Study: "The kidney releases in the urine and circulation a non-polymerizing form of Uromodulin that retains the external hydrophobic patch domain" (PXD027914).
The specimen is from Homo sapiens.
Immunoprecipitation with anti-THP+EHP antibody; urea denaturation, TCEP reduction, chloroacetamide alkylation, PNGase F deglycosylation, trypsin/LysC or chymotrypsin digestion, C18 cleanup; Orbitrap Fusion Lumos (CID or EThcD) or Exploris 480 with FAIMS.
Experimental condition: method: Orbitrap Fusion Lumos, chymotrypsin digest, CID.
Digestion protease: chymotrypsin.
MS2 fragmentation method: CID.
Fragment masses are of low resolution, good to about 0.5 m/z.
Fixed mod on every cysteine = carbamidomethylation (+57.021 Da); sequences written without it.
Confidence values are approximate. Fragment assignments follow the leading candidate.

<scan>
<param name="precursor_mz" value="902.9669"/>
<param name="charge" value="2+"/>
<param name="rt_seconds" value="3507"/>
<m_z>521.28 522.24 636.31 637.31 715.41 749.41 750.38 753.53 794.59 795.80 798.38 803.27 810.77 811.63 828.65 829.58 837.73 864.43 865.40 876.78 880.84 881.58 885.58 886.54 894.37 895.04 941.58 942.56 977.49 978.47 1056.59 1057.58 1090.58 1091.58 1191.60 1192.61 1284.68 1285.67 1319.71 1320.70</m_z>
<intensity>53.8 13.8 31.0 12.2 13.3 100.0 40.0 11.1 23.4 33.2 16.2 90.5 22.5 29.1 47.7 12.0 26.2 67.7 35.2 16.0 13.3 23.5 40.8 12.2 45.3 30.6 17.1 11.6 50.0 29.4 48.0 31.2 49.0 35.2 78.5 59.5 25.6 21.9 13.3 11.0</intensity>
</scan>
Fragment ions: y4 (521.28), y5 (636.31), y6 (749.41), y7 (864.43), y8 (977.49), y9 (1090.58), y10 (1191.60), y11 (1319.71), y14^2+ (803.27), b7 (715.41), b9 (941.58), b10 (1056.59), b12 (1284.68), b15^2+ or b8 (828.65), parent-H2O^2+ (894.37), y4 isotope (522.24), y5 isotope (637.31), y6 isotope (750.38), y7 isotope (865.40), b9 isotope (942.56), y8 isotope (978.47), b10 isotope (1057.58), y9 isotope (1091.58), y10 isotope (1192.61), b12 isotope (1285.67), y11 isotope (1320.70)
ID: TVGNNKTLLDIDNTRM (very strong, 99%)
Modifications: none; Formula: C74H129N23O27S; Monoisotopic mass: 1803.9149 Da; Precursor error: +2.4 ppm; Matched intensity: 77%; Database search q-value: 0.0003; Source protein: Keratin, type I cytoskeletal 9 (KRT9, P35527); Protein's organism: Homo sapiens; Termini: one end was not made by the enzyme